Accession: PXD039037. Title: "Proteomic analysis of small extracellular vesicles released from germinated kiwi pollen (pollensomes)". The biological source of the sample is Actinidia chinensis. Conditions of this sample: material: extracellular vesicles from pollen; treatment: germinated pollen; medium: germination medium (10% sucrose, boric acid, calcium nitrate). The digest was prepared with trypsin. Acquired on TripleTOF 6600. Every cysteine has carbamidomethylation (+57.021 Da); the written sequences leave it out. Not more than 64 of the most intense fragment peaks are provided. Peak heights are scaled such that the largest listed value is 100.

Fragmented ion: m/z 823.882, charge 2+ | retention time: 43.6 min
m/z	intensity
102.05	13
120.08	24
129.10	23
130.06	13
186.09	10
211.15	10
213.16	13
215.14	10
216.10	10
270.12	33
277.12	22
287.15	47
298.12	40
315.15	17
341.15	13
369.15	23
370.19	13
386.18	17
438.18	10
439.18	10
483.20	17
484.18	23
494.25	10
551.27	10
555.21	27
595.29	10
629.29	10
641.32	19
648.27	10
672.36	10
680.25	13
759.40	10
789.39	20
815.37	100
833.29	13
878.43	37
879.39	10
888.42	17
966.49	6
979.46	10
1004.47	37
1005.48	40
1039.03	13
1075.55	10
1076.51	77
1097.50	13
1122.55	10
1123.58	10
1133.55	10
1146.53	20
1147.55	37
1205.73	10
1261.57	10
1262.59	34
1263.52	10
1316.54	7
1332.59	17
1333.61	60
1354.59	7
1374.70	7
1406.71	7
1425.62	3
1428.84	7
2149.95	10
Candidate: QWADAATDFFEAFK
Chance of being right: 0.90
Molecular formula: C78H103N17O23 | Theoretical neutral mass: 1645.7413 Da | Share of listed intensity explained: 38% | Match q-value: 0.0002 | Neutral mass: 1645.749 Da | Order not shown by the fragments: Q1-W2, T7-F9, E11-K14
Fragment assignments:
precursor-NH3²⁺: 815.37
a2: 287.15
b2-NH3: 298.12
y8: 1004.47
b5-NH3: 555.21
immonium F: 120.08
b3-NH3: 369.15
b4-NH3: 484.18
y10: 1146.53
y5: 641.32
y12: 1332.59
b2: 315.15
b3: 386.18
b4-H2O: 483.20
immonium E: 102.05
y4: 494.25
y11: 1261.57